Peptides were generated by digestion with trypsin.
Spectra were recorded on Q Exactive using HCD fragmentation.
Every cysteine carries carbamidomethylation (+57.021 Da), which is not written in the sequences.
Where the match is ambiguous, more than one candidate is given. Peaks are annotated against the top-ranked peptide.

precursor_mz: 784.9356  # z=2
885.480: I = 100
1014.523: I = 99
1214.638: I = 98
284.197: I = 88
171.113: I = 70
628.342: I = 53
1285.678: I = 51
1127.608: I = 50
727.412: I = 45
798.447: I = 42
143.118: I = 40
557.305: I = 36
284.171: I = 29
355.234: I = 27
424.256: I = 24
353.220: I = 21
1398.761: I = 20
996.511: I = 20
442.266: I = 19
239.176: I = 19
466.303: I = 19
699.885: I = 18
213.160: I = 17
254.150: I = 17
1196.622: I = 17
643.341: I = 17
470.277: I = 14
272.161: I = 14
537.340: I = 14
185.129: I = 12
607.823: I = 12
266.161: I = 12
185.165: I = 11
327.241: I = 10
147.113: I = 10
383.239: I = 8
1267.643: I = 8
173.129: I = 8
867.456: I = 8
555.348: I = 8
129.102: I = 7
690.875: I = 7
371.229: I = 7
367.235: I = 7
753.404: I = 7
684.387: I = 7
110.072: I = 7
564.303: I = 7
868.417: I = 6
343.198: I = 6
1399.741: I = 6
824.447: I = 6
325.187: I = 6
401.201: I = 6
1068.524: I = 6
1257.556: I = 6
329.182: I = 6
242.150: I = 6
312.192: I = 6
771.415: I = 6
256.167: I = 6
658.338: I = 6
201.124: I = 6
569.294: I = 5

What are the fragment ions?
147.113 y1; 284.171 y2; 383.239 y3; 470.277 y4; 557.305 y5; 628.342 y6; 727.412 y7; 798.447 y8; 885.480 y9; 1014.523 y10; 1127.608 y11; 564.303 y11^2; 1214.638 y12; 607.823 y12^2; 643.341 y13^2; 1398.761 y14; 699.885 y14^2; 171.113 b2; 284.197 b3; 355.234 b4; 442.266 b5; 555.348 b6; 684.387 b7; 129.102 y1-H2O; 266.161 y2-H2O; 996.511 y10-H2O; 1196.622 y12-H2O; 690.875 y14-H2O^2; 424.256 b5-H2O; 537.340 b6-H2O; 824.447 b9-H2O; 143.118 a2; 327.241 a4; 173.129 SL-CO internal; 185.129 LA internal; 185.165 VL-CO internal; 201.124 SL internal; 213.160 VL internal; 242.150 AVA internal; 254.150 LAS-H2O internal; 272.161 LAS internal; 329.182 SAVA internal; 371.229 VLAS internal; 401.201 ASLE internal; 110.072 imm H

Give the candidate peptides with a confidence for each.
AVLASLESAVASSVHK, firm, 99%

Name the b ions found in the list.
b2, b3, b4, b5, b6 and b7.

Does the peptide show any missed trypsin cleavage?
Zero.

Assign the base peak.
m/z 885.480 is assigned as y9, that is, the last 9 residues (SAVASSVHK), charge 1+.

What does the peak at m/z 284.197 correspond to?
It is b3 at m/z 284.197: the first 3 residues (AVL), charge 1+.